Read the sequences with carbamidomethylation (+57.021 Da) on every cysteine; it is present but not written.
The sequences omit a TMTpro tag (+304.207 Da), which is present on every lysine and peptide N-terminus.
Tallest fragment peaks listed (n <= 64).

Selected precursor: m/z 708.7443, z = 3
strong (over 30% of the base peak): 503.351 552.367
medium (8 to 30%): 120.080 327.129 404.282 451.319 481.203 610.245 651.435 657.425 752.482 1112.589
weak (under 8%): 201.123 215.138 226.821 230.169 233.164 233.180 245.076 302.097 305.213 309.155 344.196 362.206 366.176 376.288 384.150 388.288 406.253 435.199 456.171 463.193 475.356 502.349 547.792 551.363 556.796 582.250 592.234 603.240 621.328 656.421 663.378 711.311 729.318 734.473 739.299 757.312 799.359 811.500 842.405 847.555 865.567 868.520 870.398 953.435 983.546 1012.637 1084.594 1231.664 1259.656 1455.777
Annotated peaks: 503.35 is b2; 552.37 is y2; 657.43 is b4; 481.20 is internal PGPGGD; 752.48 is y4; 404.28 is b1; 451.32 is y1; 1112.59 is b9; 651.44 is y3; 120.08 is immonium F; 327.13 is internal PGGD; 456.17 is internal PGGDE; 865.57 is y5; 983.55 is b8; 1259.66 is b10; 868.52 is b7; 811.50 is b6; 344.20 is internal FLT-H2O; 376.29 is a1; 475.36 is a2; 305.21 is tag ion; 309.16 is internal PGPG; 366.18 is internal PGPGG; 245.08 is internal DE; 734.47 is y4-H2O; 603.24 is internal PGGDEF; 302.10 is internal GDE; 362.21 is internal FLT; 201.12 is internal TV; 1084.59 is a9; 847.56 is y5-H2O; 1012.64 is y6; 215.14 is internal LT; 1231.66 is a10; 1455.78 is b12-H2O
Call: VVPGPGGDEFLTVTK (secure)
Chemical formula: C85[13C]14H160N18[15N]4O28
Theoretical neutral mass: 2123.2124 Da
Mass error: -0.6 ppm
Bond coverage: 12 of 14
Protein's organism: Bdellovibrio bacteriovorus
Stretches of unproven order: P3-G4, P5-G6

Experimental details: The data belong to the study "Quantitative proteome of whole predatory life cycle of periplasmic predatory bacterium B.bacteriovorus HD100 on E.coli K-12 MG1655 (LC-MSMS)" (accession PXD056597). Sample species: Bdellovibrio bacteriovorus HD100. Sample details: strain: HD100 and K-12 MG1655; material: cell pellet; genotype: wild type; medium: Ca/HEPES buffer. Digestion protease: trypsin. Spectra from Orbitrap Fusion Lumos.